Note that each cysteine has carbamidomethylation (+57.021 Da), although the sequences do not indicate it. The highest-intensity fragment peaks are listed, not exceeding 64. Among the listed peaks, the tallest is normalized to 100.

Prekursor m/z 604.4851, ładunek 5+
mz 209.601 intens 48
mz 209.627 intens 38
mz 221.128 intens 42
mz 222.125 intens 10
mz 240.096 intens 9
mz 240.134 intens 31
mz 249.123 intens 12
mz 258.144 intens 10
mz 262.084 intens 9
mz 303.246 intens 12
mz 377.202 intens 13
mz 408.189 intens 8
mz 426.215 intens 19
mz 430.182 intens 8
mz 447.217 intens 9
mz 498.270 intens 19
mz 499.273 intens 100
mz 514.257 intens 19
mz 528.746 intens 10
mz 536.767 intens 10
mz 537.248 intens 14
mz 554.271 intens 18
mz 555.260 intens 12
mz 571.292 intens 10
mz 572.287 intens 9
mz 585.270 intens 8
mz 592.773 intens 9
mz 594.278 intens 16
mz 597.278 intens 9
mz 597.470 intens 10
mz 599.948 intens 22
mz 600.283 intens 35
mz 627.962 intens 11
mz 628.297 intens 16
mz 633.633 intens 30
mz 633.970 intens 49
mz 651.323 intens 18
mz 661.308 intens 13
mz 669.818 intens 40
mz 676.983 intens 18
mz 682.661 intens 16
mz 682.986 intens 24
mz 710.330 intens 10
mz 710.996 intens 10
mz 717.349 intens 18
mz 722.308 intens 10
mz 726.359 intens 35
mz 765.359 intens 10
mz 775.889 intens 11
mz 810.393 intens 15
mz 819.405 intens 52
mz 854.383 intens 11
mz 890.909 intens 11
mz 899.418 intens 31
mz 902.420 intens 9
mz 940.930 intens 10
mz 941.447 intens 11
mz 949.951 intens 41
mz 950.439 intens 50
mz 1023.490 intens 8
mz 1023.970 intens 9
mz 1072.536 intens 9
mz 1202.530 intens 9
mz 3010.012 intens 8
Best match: EKWQQGN[+0.9840]TFTCSVLHEGLHNHHTEK (50%); alternatively EKWQQ[+0.9840]GNTFTCSVLHEGLHNHHTEK (25%); alternatively EKWQQGNTFTCSVLHEGLHNHHTEK with an M+1 precursor (25%)
Annotation for the leading candidate: y14++ at 819.405 | y16++ iso1 at 950.439 | y16+++ iso1 at 633.970 | y16++ at 949.951 | y11++ at 669.818 | y15+++ iso1 at 600.283 | y12++ at 726.359 | y15++ at 899.418 | b2-H2O+ at 240.134 | y16+++ at 633.633 | y17+++ iso1 at 682.986 | y15+++ at 599.948 | y4+ at 514.257 | b3-H2O+ at 426.215 | b4-H2O+ at 554.271 | y5+ at 651.323 | y12-H2O++ at 717.349 | y17+++ at 682.661 | y14-H2O++ at 810.393 | y3+ at 377.202 | y11-NH3++ at 661.308 | y4-NH3++ at 249.123 | b4-NH3+ at 555.260 | y13++ at 775.889 | y16-NH3++ at 941.447 | y15-NH3++ at 890.909 | b7-H2O+ at 854.383 | y16-H2O++ at 940.930 | internal KWQQ at 571.292 | y6+ at 765.359 | b2+ at 258.144 | y9++ at 536.767 | internal TC at 262.084 | y9+ at 1072.536 | y10-NH3++ at 592.773 | y7+ at 902.420 | b4+ at 572.287 | y17++ at 1023.490

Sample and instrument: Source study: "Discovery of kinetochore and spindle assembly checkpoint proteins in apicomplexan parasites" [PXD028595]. The sample was sourced from Plasmodium berghei anka. The sample: strain: ANKA; extract: immunoprecipitation (on-bead digest). Instrument | Q Exactive HF.